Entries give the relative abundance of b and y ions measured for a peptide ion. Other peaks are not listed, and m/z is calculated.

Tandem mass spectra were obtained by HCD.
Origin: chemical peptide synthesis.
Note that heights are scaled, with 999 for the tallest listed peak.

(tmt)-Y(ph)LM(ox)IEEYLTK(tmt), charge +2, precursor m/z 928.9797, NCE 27
(376.276, 999) y1
(473.200, 559) b1
(477.323, 769) y2
(586.284, 330) b2
(590.407, 410) y3
(733.319, 270) b3
(753.471, 480) y4
(846.403, 330) b4
(882.513, 519) y5
(975.446, 350) b5
(1011.556, 500) y6
(1104.489, 320) b6
(1124.640, 250) y7
(1267.552, 180) b7
(1271.675, 160) y8
(1380.636, 150) b8
(1384.760, 170) y9
(1481.684, 100) b9

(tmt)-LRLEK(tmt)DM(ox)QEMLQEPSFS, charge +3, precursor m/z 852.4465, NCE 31
(253.118, 404) y2
(340.150, 85) y3
(343.254, 64) b1
(437.203, 892) y4
(566.246, 42) y5
(607.387, 722) b6++
(809.455, 212) b9++
(874.976, 298) b10++
(931.518, 255) b11++
(995.547, 553) b12++
(1060.068, 999) b13++
(1152.111, 149) b15++
(1213.767, 64) b6

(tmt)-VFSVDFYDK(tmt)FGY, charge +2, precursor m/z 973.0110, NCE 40
(182.081, 10) y1
(329.239, 999) b1
(476.307, 400) b2
(563.339, 420) b3
(662.407, 90) b4
(743.429, 320) y4
(777.434, 480) b5
(780.429, 20) b9++
(858.456, 80) y5
(924.503, 80) b6
(1021.519, 40) y6
(1087.566, 30) b7
(1168.588, 50) y7
(1202.593, 80) b8
(1283.615, 10) y8

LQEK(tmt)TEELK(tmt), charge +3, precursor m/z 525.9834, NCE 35
(242.150, 390) b2
(245.184, 20) y2++
(364.729, 70) b4++
(371.193, 60) b3
(376.276, 679) y1
(479.774, 20) b6++
(489.360, 579) y2
(544.295, 20) b7++
(603.379, 420) y6++
(618.402, 729) y3
(667.900, 999) y7++
(728.450, 40) b4
(731.930, 130) y8++
(747.445, 240) y4
(848.493, 180) y5

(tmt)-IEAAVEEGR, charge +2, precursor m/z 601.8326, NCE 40
(175.119, 380) y1
(232.140, 929) y2
(343.254, 350) b1
(361.183, 460) y3
(472.297, 420) b2
(490.226, 70) y4
(543.334, 420) b3
(589.294, 80) y5
(614.371, 999) b4
(660.331, 130) y6
(713.440, 559) b5
(731.368, 410) y7
(842.482, 450) b6
(860.411, 440) y8
(971.525, 170) b7